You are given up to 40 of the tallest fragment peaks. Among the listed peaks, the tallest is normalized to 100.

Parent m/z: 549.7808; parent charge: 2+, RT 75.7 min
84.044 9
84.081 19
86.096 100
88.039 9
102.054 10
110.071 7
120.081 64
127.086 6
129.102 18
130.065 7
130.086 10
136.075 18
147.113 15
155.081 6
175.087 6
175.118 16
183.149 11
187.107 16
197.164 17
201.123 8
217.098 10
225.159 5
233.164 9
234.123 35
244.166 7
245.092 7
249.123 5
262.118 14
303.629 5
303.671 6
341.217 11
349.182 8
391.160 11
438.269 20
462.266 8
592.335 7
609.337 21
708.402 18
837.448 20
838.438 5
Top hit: NFEVFLSSR (confidence 99%)
Formula: C50H75N13O15; Monoisotopic mass: 1097.5506 Da; Bonds covered: 6 of 8; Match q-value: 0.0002; Source protein: Kinase D-interacting substrate of 220 kDa (KIDINS220, Q9ULH0); Species: Homo sapiens; Residues whose order the peaks leave open: N1-F2
What each peak is: y1 = 175.118, y3 = 349.182, y4 = 462.266, y5 = 609.337, y6 = 708.402, y7 = 837.448, b2 = 262.118, b3 = 391.160, b2-NH3 = 245.092, a2 = 234.123, int(LS) = 201.123, imm(E-H2O) = 84.044, imm(L/I) = 86.096, imm(E) = 102.054, imm(F) = 120.081

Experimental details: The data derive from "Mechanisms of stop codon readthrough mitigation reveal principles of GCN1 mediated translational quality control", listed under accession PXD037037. Organisms in this study: Caenorhabditis elegans and Homo sapiens. Digested with trypsin. Run on Q Exactive HF, fragmented with HCD.